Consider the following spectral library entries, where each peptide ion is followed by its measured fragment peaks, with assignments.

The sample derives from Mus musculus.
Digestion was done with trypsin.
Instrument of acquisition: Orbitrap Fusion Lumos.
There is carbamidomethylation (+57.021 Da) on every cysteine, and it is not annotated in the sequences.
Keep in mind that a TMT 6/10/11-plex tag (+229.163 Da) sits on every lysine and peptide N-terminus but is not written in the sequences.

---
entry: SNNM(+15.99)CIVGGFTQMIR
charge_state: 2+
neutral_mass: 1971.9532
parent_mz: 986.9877
peak_mz: [120.081, 123.468, 136.076, 138.055, 158.092, 169.750, 173.150, 175.119, 176.160, 178.294, 188.160, 196.490, 230.114, 230.170, 248.181, 249.124, 269.035, 271.177, 288.204, 289.207, 317.203, 335.549, 361.154, 376.276, 381.175, 402.218, 403.251, 419.245, 431.246, 466.284, 500.267, 517.293, 545.288, 547.302, 600.330, 628.325, 687.894, 697.348, 703.302, 709.213, 760.360, 788.357, 869.071, 873.447, 884.412, 896.975, 901.440, 909.462, 946.975, 954.984, 955.986, 1000.512, 1008.530, 1050.471, 1114.550, 1121.613, 1191.643, 1281.645, 1364.677, 1635.110, 1736.840, 1742.819, 1751.837, 1755.856]
rel_int: [19, 5, 5, 27, 6, 5, 8, 35, 13, 9, 11, 5, 14, 100, 40, 5, 5, 8, 6, 13, 22, 5, 5, 13, 6, 6, 15, 8, 17, 7, 11, 27, 27, 11, 5, 10, 7, 6, 7, 5, 19, 26, 6, 15, 6, 7, 23, 18, 6, 12, 16, 11, 16, 5, 10, 16, 5, 6, 7, 6, 5, 5, 12, 6]
ion: ["imm. F", null, null, null, "y_1-NH3", null, null, "y_1", null, null, null, null, null, "whole tag", null, null, null, "y_2-NH3", "y_2", "a_1", "b_1", null, "int TQM", null, null, "y_3-NH3", "a_2", "y_3", "b_2", null, null, "a_3", "b_3", "y_4", null, "b_4-CH4SO", null, null, null, null, null, "b_5-CH4SO", null, null, null, null, "b_6-CH4SO", "y_8", null, "prec-CH4SO++", null, "b_7-CH4SO", "y_9", null, "b_9-CH4SO", "y_10", null, "y_11", "y_12-CH4SO", null, null, null, null, null]
Conf.: near certain, 99%

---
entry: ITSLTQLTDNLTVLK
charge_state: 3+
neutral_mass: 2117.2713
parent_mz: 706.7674
peak_mz: [120.081, 159.092, 173.129, 187.144, 197.129, 200.140, 201.124, 212.103, 215.139, 217.082, 225.124, 228.135, 230.077, 230.114, 230.171, 248.181, 311.172, 312.156, 315.260, 326.172, 331.126, 343.162, 343.255, 350.234, 364.232, 372.745, 373.237, 376.276, 399.167, 409.173, 426.199, 428.261, 444.210, 444.303, 463.309, 489.361, 503.339, 513.324, 531.335, 544.333, 561.360, 588.429, 616.424, 626.408, 644.419, 681.368, 682.367, 689.477, 701.440, 727.456, 744.478, 745.467, 762.493, 776.496, 794.451, 795.452, 802.561, 845.530, 855.515, 873.526, 916.605, 986.609, 1132.677, 1202.684]
rel_int: [16, 4, 6, 4, 9, 4, 4, 8, 10, 6, 4, 4, 6, 9, 55, 13, 4, 5, 9, 5, 6, 4, 22, 4, 28, 5, 9, 81, 4, 8, 4, 11, 6, 14, 7, 100, 4, 11, 50, 4, 5, 47, 12, 11, 70, 7, 8, 64, 6, 30, 4, 46, 11, 4, 4, 6, 8, 10, 26, 68, 5, 22, 4, 9]
ion: [null, null, "int SL-CO", "int LT-CO", "int LT-H2O", "int NL-CO", "int SL", "int TQ-H2O", "int LT", "int TD", null, "int NL", "int DN", "int TQ", "whole tag", null, null, null, "a_1", null, "int TDN", "int DNL", "b_1", null, null, null, null, "y_1", null, null, null, null, "int LTDN", "b_2", null, "y_2", "a_3", "b_3-H2O", "b_3", null, null, "y_3", "a_4", "b_4-H2O", "b_4", null, null, "y_4", null, "b_5-H2O", null, "b_5", null, null, null, null, "y_5", "a_6", "b_6-H2O", "b_6", "y_6", "b_7", "y_8", "b_9"]
Conf.: near certain, 99%

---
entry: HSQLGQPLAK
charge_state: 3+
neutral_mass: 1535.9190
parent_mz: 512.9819
peak_mz: [133.043, 158.093, 171.113, 173.150, 175.119, 176.160, 183.150, 184.119, 188.160, 211.145, 227.143, 227.635, 230.171, 236.148, 248.181, 268.661, 277.667, 282.659, 291.664, 325.696, 329.229, 334.209, 337.196, 339.235, 348.206, 367.230, 376.277, 376.717, 377.239, 385.230, 418.250, 426.267, 436.252, 440.746, 447.314, 454.262, 471.289, 476.308, 477.324, 504.336, 506.282, 554.326, 560.398, 564.310, 582.321, 590.350, 591.354, 645.382, 657.451, 660.376, 667.410, 689.905, 695.405, 723.390, 751.384, 752.427, 769.453, 795.402, 825.505, 852.490, 866.438, 867.438, 869.447, 880.485]
rel_int: [5, 6, 3, 5, 18, 7, 29, 4, 5, 11, 11, 5, 68, 20, 49, 12, 28, 27, 37, 7, 8, 7, 6, 8, 11, 32, 46, 11, 7, 8, 5, 4, 10, 5, 100, 28, 7, 4, 5, 4, 4, 12, 48, 12, 60, 6, 8, 5, 73, 4, 9, 6, 17, 5, 6, 32, 11, 5, 5, 9, 10, 18, 13, 18]
ion: [null, null, "int LG", null, null, null, "int PL-CO", "b_1++", null, "int PL", null, "b_2++", "whole tag", null, null, null, null, "b_3-H2O++", "b_3++", null, "y_4++", null, null, "a_1", "b_4++", "b_1", "y_1", "b_5++", null, null, null, "a_2", "b_2-H2O", "b_6++", "y_2", "b_2", null, null, null, null, null, "a_3", "y_3", "b_3-H2O", "b_3", null, null, null, "y_4", null, "a_4", null, "b_4", null, null, "b_5", null, null, "y_6-NH3", "a_6", null, null, null, "b_6"]
Conf.: near certain, 99%

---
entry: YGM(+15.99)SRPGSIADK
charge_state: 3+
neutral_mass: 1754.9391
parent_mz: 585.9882
peak_mz: [136.076, 173.150, 175.119, 176.160, 186.153, 188.160, 227.114, 230.171, 248.181, 287.192, 301.208, 343.255, 365.239, 372.281, 376.276, 388.717, 393.235, 400.276, 458.768, 473.329, 488.267, 489.361, 491.303, 501.324, 522.290, 522.790, 533.292, 536.820, 542.366, 550.313, 554.789, 558.361, 562.340, 564.655, 564.989, 566.314, 570.381, 573.357, 580.337, 584.320, 601.350, 602.364, 608.340, 637.352, 650.867, 658.843, 659.345, 667.851, 675.424, 732.400, 759.403, 767.415, 767.916, 768.416, 916.529, 1013.596, 1014.581, 1015.567, 1018.578, 1159.554, 1377.702, 1378.700, 1381.715, 1383.705]
rel_int: [5, 7, 14, 10, 7, 8, 6, 97, 27, 28, 8, 16, 32, 38, 79, 6, 9, 70, 6, 21, 8, 7, 13, 7, 9, 52, 6, 9, 6, 8, 14, 31, 24, 50, 100, 6, 15, 6, 7, 6, 10, 6, 6, 10, 8, 12, 18, 10, 8, 8, 16, 15, 31, 40, 17, 6, 9, 10, 6, 7, 6, 7, 6, 6]
ion: ["imm. Y", null, null, null, null, null, null, "whole tag", null, null, null, null, "a_1", null, "y_1", null, "b_1", null, "y_7++", null, null, null, "y_2", null, null, null, "b_3-CH4SO", "y_8++", null, null, null, null, "y_3", "prec-CH4SO+++", "prec-CH4SO+++ 13C", null, null, null, "y_9++", null, null, null, null, null, null, null, null, null, "y_4", null, null, null, null, null, "y_7", null, null, null, null, null, null, null, null, null]
Conf.: near certain, 99%

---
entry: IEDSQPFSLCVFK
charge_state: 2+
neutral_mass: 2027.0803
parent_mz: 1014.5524
peak_mz: [120.081, 120.232, 132.237, 133.043, 136.076, 138.055, 144.203, 146.305, 146.647, 149.613, 167.082, 175.119, 178.294, 186.153, 188.160, 201.124, 204.087, 227.103, 230.163, 230.170, 238.119, 244.093, 246.128, 248.181, 258.109, 272.172, 315.260, 332.161, 343.254, 353.152, 358.464, 359.214, 376.276, 402.998, 412.276, 507.221, 523.345, 574.306, 575.339, 587.325, 610.677, 670.413, 703.346, 745.446, 774.424, 782.443, 787.478, 792.468, 802.414, 817.390, 966.531, 973.557, 1037.570, 1046.548, 1080.561, 1870.893]
rel_int: [32, 5, 5, 7, 26, 15, 5, 5, 4, 5, 7, 13, 10, 7, 10, 5, 6, 6, 9, 100, 5, 6, 7, 63, 7, 8, 17, 6, 20, 5, 6, 5, 47, 5, 8, 5, 9, 7, 10, 19, 6, 5, 6, 17, 6, 6, 5, 6, 10, 8, 7, 12, 6, 6, 6, 5]
ion: ["imm. F", null, null, "imm. C(cam)", null, null, null, null, null, null, null, null, null, null, null, null, null, null, null, "whole tag", null, null, null, null, null, null, "a_1", "int PFS", "b_1", null, null, null, "y_1", null, null, null, "y_2", null, null, "b_3", null, null, null, null, "a_5", "y_4", null, null, "b_5", null, null, null, null, null, null, null]
Conf.: near certain, 99%